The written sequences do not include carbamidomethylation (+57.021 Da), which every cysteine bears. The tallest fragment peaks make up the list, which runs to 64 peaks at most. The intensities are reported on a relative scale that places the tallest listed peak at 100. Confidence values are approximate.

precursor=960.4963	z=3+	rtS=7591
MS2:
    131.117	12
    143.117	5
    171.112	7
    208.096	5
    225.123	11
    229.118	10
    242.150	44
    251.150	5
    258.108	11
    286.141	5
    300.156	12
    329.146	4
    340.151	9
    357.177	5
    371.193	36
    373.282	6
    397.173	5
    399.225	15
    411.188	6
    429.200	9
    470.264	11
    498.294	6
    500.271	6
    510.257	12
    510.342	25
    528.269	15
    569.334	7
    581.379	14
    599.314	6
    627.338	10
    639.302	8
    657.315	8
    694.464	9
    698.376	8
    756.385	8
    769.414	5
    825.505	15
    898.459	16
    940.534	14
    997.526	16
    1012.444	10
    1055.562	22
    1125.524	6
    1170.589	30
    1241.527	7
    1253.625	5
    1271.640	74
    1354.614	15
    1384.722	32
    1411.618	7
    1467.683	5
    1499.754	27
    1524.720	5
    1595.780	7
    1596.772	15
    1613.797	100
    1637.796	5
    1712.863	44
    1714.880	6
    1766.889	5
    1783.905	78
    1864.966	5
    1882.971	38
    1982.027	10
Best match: IQEVEGLEVVAVNDLTDDDMLAHLLK - 99%
Mods: none
Precursor mass error: +1.3 ppm
Bond coverage: 21 of 25
Precursor neutral mass: 2878.467 Da
Order taken from the database: I1-Q2, G6-L7, L24-K26
Identified fragments: 1613.797 y14 | 1783.905 y16 | 1271.640 y11 | 1712.863 y15 | 242.150 b2 | 1882.971 y17 | 371.193 b3 | 1384.722 y12 | 1170.589 y10 | 1499.754 y13 | 510.342 y4 | 1055.562 y9 | 997.526 b9 | 898.459 b8 | 825.505 y7 | 399.225 internal VEGL | 1596.772 y14-17 | 581.379 y5 | 940.534 y8 | 300.156 internal EGL | 258.108 internal QE | 225.123 b2-17 | 470.264 b4 | 229.118 internal EV | 1982.027 y18 | 694.464 y6 | 429.200 internal EGLE | 639.302 b6-17 | 171.112 internal GL | 1595.780 y14-18 | 599.314 b5 | 373.282 y3 | 357.177 internal QEV | 769.414 b7 | 1253.625 y11-18 | 1864.966 y17-18 | 251.150 internal HL | 1766.889 y16-17 | 143.117 internal GL-28 | 286.141 internal VEG | 329.146 internal VND

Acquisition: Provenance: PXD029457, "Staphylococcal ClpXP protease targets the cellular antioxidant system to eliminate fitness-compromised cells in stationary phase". Species sampled: Staphylococcus aureus. Protease for the digest: trypsin. Source instrument: Orbitrap Fusion Lumos.